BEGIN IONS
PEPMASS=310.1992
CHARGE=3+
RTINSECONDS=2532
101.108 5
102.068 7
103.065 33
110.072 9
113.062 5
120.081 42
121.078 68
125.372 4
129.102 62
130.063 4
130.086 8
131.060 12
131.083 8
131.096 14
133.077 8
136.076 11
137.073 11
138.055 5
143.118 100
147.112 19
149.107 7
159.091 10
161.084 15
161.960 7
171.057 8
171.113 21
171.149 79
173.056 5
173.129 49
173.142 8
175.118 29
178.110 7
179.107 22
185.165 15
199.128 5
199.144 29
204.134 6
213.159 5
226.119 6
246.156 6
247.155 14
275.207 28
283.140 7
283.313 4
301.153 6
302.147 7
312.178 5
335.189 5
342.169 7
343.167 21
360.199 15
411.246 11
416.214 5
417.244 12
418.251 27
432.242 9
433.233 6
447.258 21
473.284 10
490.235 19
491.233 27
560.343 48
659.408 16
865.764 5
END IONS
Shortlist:
* AVVVIGDKK (confidence 0.99)
PTMs: none | Chemical formula: C42H77N11O12 | Monoisotopic mass: 927.5753 Da | Error: +0.5 ppm | Matched intensity: 30% | Bonds covered: 6 of 8 | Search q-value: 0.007 | Measured neutral mass: 927.576 Da | Order taken from the database: A1-V2, G6-D7
Identified fragments: 147.112 is y1; 275.207 is y2; 447.258 is y4; 560.343 is y5; 659.408 is y6; 171.113 is b2; 129.102 is y1-H2O; 130.086 is y1-NH3; 143.118 is a2; 301.153 is int GDK; 101.108 is immonium K

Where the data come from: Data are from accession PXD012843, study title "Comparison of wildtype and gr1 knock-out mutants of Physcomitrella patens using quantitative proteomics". Sample source (organism): Physcomitrium patens. 15N metabolic labelling of protonema, mill homogenisation, SDS extraction, FASP tryptic digestion; nanoLC C18 50 cm gradient on Q Exactive Plus, positive mode, top-12 HCD data-dependent acquisition. Experimental condition: material: protonema; treatment: low light; mixed genotypes: wild type background (plastid roGFP2 sensor line) and gr1 knockout. The digestion used trypsin. Fragmentation mode: HCD.